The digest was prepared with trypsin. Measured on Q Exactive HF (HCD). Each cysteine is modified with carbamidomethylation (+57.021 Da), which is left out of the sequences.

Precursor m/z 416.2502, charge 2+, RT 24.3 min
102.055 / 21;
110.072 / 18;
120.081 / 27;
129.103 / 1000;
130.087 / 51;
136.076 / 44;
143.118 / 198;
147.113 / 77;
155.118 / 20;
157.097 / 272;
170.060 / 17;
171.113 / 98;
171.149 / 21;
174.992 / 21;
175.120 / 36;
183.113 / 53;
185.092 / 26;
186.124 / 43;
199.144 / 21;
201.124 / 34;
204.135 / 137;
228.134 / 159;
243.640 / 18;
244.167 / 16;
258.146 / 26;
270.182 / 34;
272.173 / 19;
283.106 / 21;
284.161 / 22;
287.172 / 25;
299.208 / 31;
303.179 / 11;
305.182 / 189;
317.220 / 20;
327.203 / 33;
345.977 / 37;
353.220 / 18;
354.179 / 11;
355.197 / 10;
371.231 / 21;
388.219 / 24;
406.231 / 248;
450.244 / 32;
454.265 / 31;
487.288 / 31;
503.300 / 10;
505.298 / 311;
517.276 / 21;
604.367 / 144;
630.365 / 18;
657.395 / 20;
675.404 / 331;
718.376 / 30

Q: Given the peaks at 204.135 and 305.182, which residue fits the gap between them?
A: The residue matching the gap of 101.047 is threonine (T), residue mass 101.048.

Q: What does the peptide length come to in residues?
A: 9 residues in total.

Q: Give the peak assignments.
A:
129.103 a2
130.087 y1-NH3
143.118 internal VA-CO
147.113 y1
157.097 b2
171.113 internal VA
171.149 internal VV-CO
183.113 internal VT-H2O
186.124 y2-H2O
199.144 internal VV
201.124 internal VT
204.135 y2
228.134 b3
270.182 internal VAV
287.172 y3-H2O
299.208 a4
305.182 y3
327.203 b4
371.231 internal AVVT
388.219 y4-H2O
406.231 y4
487.288 y5-H2O
505.298 y5
604.367 y6
657.395 y7-H2O
675.404 y7

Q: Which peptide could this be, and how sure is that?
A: GVAVVTTGK
Confidence: 99%

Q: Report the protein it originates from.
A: Glycine reductase complex component B subunits alpha and beta (Selenoprotein PB alpha/beta) (grdE, Q185M5), residues 99 to 107.